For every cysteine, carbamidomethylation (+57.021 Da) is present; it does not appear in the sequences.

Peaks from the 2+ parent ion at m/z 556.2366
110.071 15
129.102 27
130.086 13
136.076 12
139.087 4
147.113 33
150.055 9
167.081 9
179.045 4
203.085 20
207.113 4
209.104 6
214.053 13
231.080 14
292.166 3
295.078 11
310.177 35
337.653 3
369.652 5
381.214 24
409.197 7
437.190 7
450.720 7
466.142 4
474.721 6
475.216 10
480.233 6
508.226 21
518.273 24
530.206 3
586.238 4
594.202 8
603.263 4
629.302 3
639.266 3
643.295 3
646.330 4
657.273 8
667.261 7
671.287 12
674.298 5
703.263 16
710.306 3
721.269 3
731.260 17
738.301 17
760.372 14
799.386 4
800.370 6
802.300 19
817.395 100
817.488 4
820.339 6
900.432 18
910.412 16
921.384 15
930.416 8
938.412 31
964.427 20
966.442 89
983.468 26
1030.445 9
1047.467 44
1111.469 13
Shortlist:
1. M(ox)M(ox)GNQHAYK (confidence 99%)
Elemental formula: C45H70N14O15S2 | Precursor error: -0.0 ppm | Measured neutral mass: 1110.459 Da
Peak identities:
110.071 15 immonium H
129.102 27 y1-18
130.086 13 y1-17
136.076 12 immonium Y
139.087 4 unassigned
147.113 33 y1
150.055 9 unassigned
167.081 9 unassigned
179.045 4 unassigned
203.085 20 unassigned
207.113 4 unassigned
209.104 6 internal-HA
214.053 13 unassigned
231.080 14 b2-64
292.166 3 y2-18
295.078 11 b2
310.177 35 y2
337.653 3 unassigned
369.652 5 unassigned
381.214 24 y3
409.197 7 y7^2+
437.190 7 internal-GNQH
450.720 7 unassigned
466.142 4 b4
474.721 6 unassigned
475.216 10 unassigned
480.233 6 unassigned
508.226 21 unassigned
518.273 24 y4
530.206 3 b5-64
586.238 4 unassigned
594.202 8 b5
603.263 4 unassigned
629.302 3 y5-17
639.266 3 unassigned
643.295 3 unassigned
646.330 4 y5
657.273 8 unassigned
667.261 7 b6-64
671.287 12 unassigned
674.298 5 unassigned
703.263 16 a6
710.306 3 unassigned
721.269 3 unassigned
731.260 17 b6
738.301 17 b7-64
760.372 14 y6
799.386 4 unassigned
800.370 6 y7-17
802.300 19 b7
817.395 100 y7
817.488 4 unassigned
820.339 6 unassigned
900.432 18 y8-64
910.412 16 unassigned
921.384 15 unassigned
930.416 8 unassigned
938.412 31 unassigned
964.427 20 y8
966.442 89 unassigned
983.468 26 unassigned
1030.445 9 unassigned
1047.467 44 unassigned
1111.469 13 p

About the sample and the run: The digestion used trypsin. Data were collected on Orbitrap Exploris 480.